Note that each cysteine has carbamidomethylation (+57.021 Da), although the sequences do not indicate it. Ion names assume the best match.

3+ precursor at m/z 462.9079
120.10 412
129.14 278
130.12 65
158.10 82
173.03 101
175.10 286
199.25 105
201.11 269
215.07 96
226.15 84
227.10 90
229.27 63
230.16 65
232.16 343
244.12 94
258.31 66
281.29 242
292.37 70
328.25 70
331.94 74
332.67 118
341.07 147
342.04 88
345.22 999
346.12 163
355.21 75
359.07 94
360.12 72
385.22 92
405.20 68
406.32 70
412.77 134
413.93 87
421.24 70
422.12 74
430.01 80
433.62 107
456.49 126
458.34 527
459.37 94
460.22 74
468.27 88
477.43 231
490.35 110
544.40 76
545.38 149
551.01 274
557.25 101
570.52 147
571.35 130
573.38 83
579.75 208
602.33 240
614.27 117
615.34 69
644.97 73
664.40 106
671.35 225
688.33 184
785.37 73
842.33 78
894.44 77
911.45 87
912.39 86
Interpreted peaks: 175.10: y1, 232.16: y2, 345.22: y3, 458.34: y4, 545.38: y5, 602.33: y6, 359.07: y7++, 579.75: y12++, 229.27: b2, 385.22: b3, 557.25: b5, 614.27: b6, 671.35: b7, 785.37: b8, 842.33: b9, 158.10: y1-NH3, 328.25: y3-NH3, 412.77: b9-H2O++, 911.45: b10-H2O, 201.11: a2, 459.37: y4 M+1
Assignment: DIRDGGGNGSIIGR
Chance of being right: 99%
Modifications: none
Formula: C55H95N21O21
Theoretical neutral mass: 1385.7011 Da
Intensity explained: 46%
Cleavages seen: 11 of 13
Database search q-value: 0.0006
Neutral mass: 1385.702 Da

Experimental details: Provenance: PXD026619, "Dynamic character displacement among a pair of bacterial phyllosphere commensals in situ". The study's record names Rhizobium sp. Leaf68 and Sphingomonas sp. Leaf257. Enzyme used for proteolysis: trypsin. MS/MS on Orbitrap Fusion, fragmentation by HCD. Fragment tolerance: 0.5 m/z.